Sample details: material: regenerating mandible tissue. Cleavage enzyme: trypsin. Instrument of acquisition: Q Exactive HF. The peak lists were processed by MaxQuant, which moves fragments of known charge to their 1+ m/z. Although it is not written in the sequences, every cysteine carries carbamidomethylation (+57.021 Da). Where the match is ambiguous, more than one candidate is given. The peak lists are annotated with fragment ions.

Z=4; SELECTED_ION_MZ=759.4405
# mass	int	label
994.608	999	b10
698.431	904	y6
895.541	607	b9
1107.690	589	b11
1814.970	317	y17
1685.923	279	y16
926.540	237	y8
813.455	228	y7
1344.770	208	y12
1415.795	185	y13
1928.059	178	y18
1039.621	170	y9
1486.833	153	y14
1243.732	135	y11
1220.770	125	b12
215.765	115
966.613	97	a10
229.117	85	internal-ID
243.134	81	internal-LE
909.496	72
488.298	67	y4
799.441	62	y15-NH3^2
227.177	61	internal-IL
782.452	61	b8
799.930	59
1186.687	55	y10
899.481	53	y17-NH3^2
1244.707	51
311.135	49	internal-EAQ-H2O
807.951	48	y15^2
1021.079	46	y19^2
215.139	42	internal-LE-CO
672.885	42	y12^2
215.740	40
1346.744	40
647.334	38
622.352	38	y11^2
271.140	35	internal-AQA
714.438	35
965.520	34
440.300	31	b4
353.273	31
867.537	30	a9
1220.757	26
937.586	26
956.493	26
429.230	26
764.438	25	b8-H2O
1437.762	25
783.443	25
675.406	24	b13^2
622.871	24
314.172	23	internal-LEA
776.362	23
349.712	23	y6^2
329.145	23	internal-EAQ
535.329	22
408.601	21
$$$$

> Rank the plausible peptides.
GILRPGTSLVLLEAQAATGFIIDPIANRK
Estimated confidence: 99%

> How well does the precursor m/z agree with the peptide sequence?
m/z (calc) = 759.4407; error = -0.3 ppm.